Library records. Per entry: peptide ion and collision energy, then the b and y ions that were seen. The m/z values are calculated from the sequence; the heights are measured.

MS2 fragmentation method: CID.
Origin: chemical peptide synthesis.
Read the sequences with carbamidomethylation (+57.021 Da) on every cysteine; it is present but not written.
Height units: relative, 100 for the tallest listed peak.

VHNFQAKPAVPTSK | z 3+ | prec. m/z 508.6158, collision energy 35
	147.113(1) [y1]
	216.626(2) [y4++]
	234.145(4) [y2]
	237.135(22) [b2]
	301.679(2) [y6++]
	313.656(2) [b5++]
	350.205(30) [y7++]
	351.178(5) [b3]
	413.222(4) [b7++]
	414.253(6) [y8++]
	432.245(11) [y4]
	449.771(9) [y9++]
	461.748(3) [b8++]
	497.267(32) [b9++]
	498.246(4) [b4]
	531.314(4) [y5]
	546.801(3) [b10++]
	587.335(14) [y11++]
	595.327(2) [b11++]
	602.351(5) [y6]
	626.305(14) [b5]
	644.356(100) [y12++]
	645.851(21) [b12++]
	689.367(7) [b13++]
	697.342(39) [b6]
	699.404(64) [y7]
	712.886(8) [y13++]
	825.437(8) [b7]
	827.499(3) [y8]
	898.536(1) [y9]
	1092.595(1) [b10]

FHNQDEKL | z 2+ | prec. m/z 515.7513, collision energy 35
	260.197(10) [y2]
	285.135(55) [b2]
	389.239(46) [y3]
	399.178(23) [b3]
	442.217(38) [y7++]
	450.204(25) [b7++]
	504.266(17) [y4]
	527.236(5) [b4]
	632.325(11) [y5]
	642.263(100) [b5]
	746.368(98) [y6]
	771.306(73) [b6]
	883.427(3) [y7]
	899.401(14) [b7]

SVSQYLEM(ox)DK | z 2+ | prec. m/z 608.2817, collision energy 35
	187.108(10) [b2]
	262.140(8) [y2]
	274.140(6) [b3]
	402.198(6) [b4]
	409.175(22) [y3]
	471.715(4) [y7++]
	515.232(98) [y8++]
	538.218(45) [y4]
	564.766(14) [y9++]
	565.262(24) [b5]
	651.302(41) [y5]
	678.346(12) [b6]
	807.388(8) [b7]
	814.365(57) [y6]
	942.424(16) [y7]
	954.424(14) [b8]
	1029.456(100) [y8]
	1069.451(12) [b9]

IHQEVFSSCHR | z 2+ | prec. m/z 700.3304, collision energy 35
	251.150(46) [b2]
	312.178(4) [y2]
	379.209(21) [b3]
	472.209(9) [y3]
	508.251(16) [b4]
	559.241(17) [y4]
	575.259(13) [y9++]
	607.320(33) [b5]
	643.788(86) [y10++]
	646.273(36) [y5]
	754.388(17) [b6]
	793.341(68) [y6]
	841.420(9) [b7]
	892.409(31) [y7]
	928.452(4) [b8]
	1021.452(50) [y8]
	1088.483(3) [b9]
	1149.511(100) [y9]
	1225.542(10) [b10]

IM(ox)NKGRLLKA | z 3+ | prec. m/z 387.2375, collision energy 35
	166.121(2) [y3++]
	218.150(5) [y2]
	261.127(7) [b2]
	300.713(5) [y5++]
	329.224(7) [y6++]
	331.234(12) [y3]
	358.697(33) [b6++]
	375.170(67) [b3]
	393.271(2) [y7++]
	415.239(7) [b7++]
	444.318(14) [y4]
	450.293(74) [y8++]
	471.781(36) [b8++]
	503.265(7) [b4]
	523.811(100) [y9++]
	535.829(38) [b9++]
	600.419(2) [y5]
	657.441(5) [y6]

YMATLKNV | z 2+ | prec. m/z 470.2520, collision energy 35
	232.129(4) [y2]
	295.111(33) [b2]
	360.224(9) [y3]
	366.148(11) [b3]
	388.720(2) [y7++]
	411.713(12) [b7++]
	574.356(19) [y5]
	580.280(6) [b5]
	645.393(100) [y6]
	708.375(7) [b6]
	776.433(4) [y7]
	822.418(9) [b7]

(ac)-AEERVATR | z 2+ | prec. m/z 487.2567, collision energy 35
	175.119(12) [y1]
	243.098(2) [b2]
	276.167(7) [y2]
	301.690(33) [y5++]
	347.204(14) [y3]
	349.677(1) [b6++]
	366.212(100) [y6++]
	372.140(2) [b3]
	400.201(1) [b7++]
	430.733(6) [y7++]
	446.272(18) [y4]
	528.241(6) [b4]
	602.373(1) [y5]
	627.310(6) [b5]
	698.347(12) [b6]
	731.416(2) [y6]
	799.394(13) [b7]

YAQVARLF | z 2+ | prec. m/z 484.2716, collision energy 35
	166.086(37) [y1]
	235.108(5) [b2]
	279.170(7) [y2]
	345.190(8) [b6++]
	363.166(4) [b3]
	367.221(7) [y6++]
	401.732(100) [b7++]
	402.740(5) [y7++]
	435.271(5) [y3]
	462.235(7) [b4]
	506.309(7) [y4]
	533.272(4) [b5]
	605.377(7) [y5]
	689.373(9) [b6]
	733.436(7) [y6]
	802.457(55) [b7]
	804.473(4) [y7]

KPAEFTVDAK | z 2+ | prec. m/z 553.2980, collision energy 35
	218.150(37) [y2]
	226.155(5) [b2]
	297.192(2) [b3]
	333.177(2) [y3]
	387.213(1) [b7++]
	405.206(5) [y7++]
	426.235(4) [b4]
	432.245(3) [y4]
	440.724(3) [y8++]
	444.727(4) [b8++]
	480.245(5) [b9++]
	489.251(34) [y9++]
	533.293(14) [y5]
	573.303(2) [b5]
	674.351(2) [b6]
	680.361(11) [y6]
	773.419(6) [b7]
	809.404(12) [y7]
	880.441(16) [y8]
	888.446(100) [b8]
	959.483(13) [b9]
	977.494(43) [y9]

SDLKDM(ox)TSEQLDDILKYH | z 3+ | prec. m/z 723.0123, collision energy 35
	316.150(4) [b3]
	319.140(26) [y2]
	337.205(9) [y5++]
	394.719(26) [y6++]
	444.245(4) [b4]
	447.235(30) [y3]
	452.232(13) [y7++]
	508.774(22) [y8++]
	559.272(13) [b5]
	560.319(61) [y4]
	572.803(13) [y9++]
	576.248(17) [b10++]
	632.790(13) [b11++]
	637.325(13) [y10++]
	673.403(26) [y5]
	680.841(13) [y11++]
	690.303(22) [b12++]
	706.308(13) [b6]
	731.365(9) [y12++]
	747.817(30) [b13++]
	788.430(39) [y6]
	804.359(30) [b14++]
	807.355(17) [b7]
	860.901(9) [b15++]
	862.396(100) [y14++]
	894.387(26) [b8]
	903.457(91) [y7]
	924.948(13) [b16++]
	926.443(22) [y15++]
	982.985(17) [y16++]
	1006.480(83) [b17++]
	1016.541(39) [y8]
	1023.430(22) [b9]
	1144.600(9) [y9]
	1151.489(22) [b10]
	1264.573(4) [b11]
	1379.599(9) [b12]

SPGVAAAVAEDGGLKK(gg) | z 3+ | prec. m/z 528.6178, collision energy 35
	185.092(11) [b2]
	195.129(2) [y2++]
	242.114(15) [b3]
	251.671(7) [y3++]
	261.156(17) [y1]
	280.182(10) [y4++]
	308.692(32) [y5++]
	341.182(24) [b4]
	366.206(55) [y6++]
	389.251(26) [y2]
	412.219(14) [b5]
	430.727(27) [y7++]
	466.246(56) [y8++]
	483.256(25) [b6]
	502.335(59) [y3]
	515.780(23) [y9++]
	551.299(14) [y10++]
	554.293(35) [b7]
	559.356(35) [y4]
	586.817(22) [y11++]
	616.378(25) [y5]
	622.336(70) [y12++]
	653.362(100) [b8]
	662.349(20) [b15++]
	671.870(21) [y13++]
	700.381(69) [y14++]
	724.399(50) [b9]
	731.405(96) [y6]
	748.907(11) [y15++]
	853.441(25) [b10]
	860.447(27) [y7]
	931.484(13) [y8]
	968.468(7) [b11]
	1030.553(2) [y9]

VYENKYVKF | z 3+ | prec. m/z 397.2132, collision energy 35
	166.086(6) [y1]
	263.139(11) [b2]
	278.660(3) [y4++]
	294.181(3) [y2]
	342.708(2) [y5++]
	464.250(57) [y7++]
	512.777(8) [b8++]
	545.782(100) [y8++]
	556.313(4) [y4]
	634.320(1) [b5]
	797.383(1) [b6]

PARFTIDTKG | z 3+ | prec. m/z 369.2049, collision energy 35
	169.097(7) [b2]
	204.134(3) [y2]
	210.608(1) [y4++]
	236.637(2) [b4++]
	267.150(3) [y5++]
	287.161(18) [b5++]
	305.182(50) [y3]
	317.674(27) [y6++]
	325.198(7) [b3]
	343.703(9) [b6++]
	401.216(100) [b7++]
	420.209(23) [y4]
	451.740(16) [b8++]
	469.259(8) [y8++]
	472.267(4) [b4]
	504.777(37) [y9++]
	515.788(7) [b9++]
	533.293(6) [y5]
	573.314(12) [b5]
	634.341(3) [y6]
	686.398(2) [b6]
	801.425(3) [b7]

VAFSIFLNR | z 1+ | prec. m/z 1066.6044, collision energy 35
	318.181(4) [b3]
	402.246(49) [y3]
	405.213(16) [b4]
	518.297(61) [b5]
	549.314(100) [y4]
	662.398(75) [y5]
	665.366(69) [b6]
	749.430(78) [y6]
	778.450(55) [b7]
	892.493(29) [b8]
	896.499(82) [y7]
	967.536(20) [y8]